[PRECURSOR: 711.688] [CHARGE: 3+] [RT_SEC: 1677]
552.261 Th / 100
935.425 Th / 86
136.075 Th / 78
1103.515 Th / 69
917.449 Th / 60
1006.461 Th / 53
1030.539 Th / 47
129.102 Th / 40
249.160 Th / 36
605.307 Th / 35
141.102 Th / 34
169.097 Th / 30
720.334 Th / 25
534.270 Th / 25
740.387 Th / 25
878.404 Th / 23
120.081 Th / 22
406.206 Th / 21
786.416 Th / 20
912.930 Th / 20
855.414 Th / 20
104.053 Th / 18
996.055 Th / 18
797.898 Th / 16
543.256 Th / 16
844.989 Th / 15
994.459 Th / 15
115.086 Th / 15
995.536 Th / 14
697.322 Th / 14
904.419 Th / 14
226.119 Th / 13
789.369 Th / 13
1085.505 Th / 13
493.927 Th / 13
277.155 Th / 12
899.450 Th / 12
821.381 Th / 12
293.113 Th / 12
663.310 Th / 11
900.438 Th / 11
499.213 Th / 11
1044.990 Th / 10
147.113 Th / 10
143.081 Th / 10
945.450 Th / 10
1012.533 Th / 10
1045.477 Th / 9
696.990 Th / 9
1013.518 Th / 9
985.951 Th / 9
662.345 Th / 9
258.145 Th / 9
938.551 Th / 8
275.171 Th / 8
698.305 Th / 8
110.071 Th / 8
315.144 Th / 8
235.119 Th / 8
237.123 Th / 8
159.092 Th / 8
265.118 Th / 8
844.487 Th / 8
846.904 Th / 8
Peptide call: IKWQTEMLPAGGTDAGAMQK (secure)
Modifications: none | Calculated mass: 2132.0394 Da | Explained intensity: 62% | Bond coverage: 13 of 19 | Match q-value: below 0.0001 | Protein match: Peptidase M42 family protein (Amuc_0867, B2UQG5) | Residues: 280-299 | Measured neutral mass: 2132.042 Da
Fragment ions: 104.053 is M immonium | 129.102 is y1-H2O | 141.102 is int PA-CO | 147.113 is y1 | 159.092 is W immonium | 169.097 is int PA | 226.119 is int PAG | 258.145 is y2-NH3 | 275.171 is y2 | 315.144 is int WQ | 499.213 is int PAGGTD | 534.270 is y5 | 543.256 is y12-H2O++ | 552.261 is y12++ | 605.307 is y6 | 720.334 is y7 | 786.416 is b6 | 789.369 is y16++ | 821.381 is y8 | 855.414 is b17-H2O++ | 878.404 is y9 | 899.450 is b7-H2O | 917.449 is b7 | 935.425 is y10 | 1006.461 is y11 | 1012.533 is b8-H2O | 1013.518 is b8-NH3 | 1030.539 is b8 | 1085.505 is y12-H2O | 1103.515 is y12

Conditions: The sample material stems from Akkermansia muciniphila ATCC BAA-835. Experimental condition: strain: MucT (ATCC BAA-835); material: cells; medium: basal medium; treatment: vehicle control; time: 21 h. Digested with trypsin. Acquired on Orbitrap Exploris 480 with HCD.